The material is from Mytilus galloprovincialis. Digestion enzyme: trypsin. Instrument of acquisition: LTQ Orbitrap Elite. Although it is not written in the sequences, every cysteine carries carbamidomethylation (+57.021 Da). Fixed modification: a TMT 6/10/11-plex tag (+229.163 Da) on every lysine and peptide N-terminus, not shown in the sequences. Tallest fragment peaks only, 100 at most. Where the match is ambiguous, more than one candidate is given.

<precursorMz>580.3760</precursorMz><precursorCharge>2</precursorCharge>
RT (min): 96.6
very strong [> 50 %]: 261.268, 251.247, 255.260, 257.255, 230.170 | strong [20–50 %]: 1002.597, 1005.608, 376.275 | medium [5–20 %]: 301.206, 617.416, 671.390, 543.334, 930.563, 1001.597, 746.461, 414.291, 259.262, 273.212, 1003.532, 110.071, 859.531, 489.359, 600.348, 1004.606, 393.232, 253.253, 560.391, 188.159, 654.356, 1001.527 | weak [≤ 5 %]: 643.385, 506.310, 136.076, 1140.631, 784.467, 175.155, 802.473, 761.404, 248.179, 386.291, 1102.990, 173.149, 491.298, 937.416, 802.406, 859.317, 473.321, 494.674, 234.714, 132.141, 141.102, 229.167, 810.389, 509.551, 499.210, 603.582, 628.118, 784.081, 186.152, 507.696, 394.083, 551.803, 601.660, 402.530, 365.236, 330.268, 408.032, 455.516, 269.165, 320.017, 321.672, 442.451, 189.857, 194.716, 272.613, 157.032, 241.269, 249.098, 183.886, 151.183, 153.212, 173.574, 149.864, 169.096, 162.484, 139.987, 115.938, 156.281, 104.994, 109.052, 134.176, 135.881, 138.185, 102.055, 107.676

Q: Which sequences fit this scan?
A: {"ALEGALK": "99%"}

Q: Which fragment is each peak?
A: [(102.055, "imm(E)"), (230.170, "tag ion"), (273.212, "a1"), (301.206, "b1"), (376.275, "y1"), (386.291, "a2"), (414.291, "b2"), (489.359, "y2"), (543.334, "b3"), (560.391, "y3"), (600.348, "b4"), (617.416, "y4"), (671.390, "b5"), (746.461, "y5"), (784.467, "b6"), (859.531, "y6")]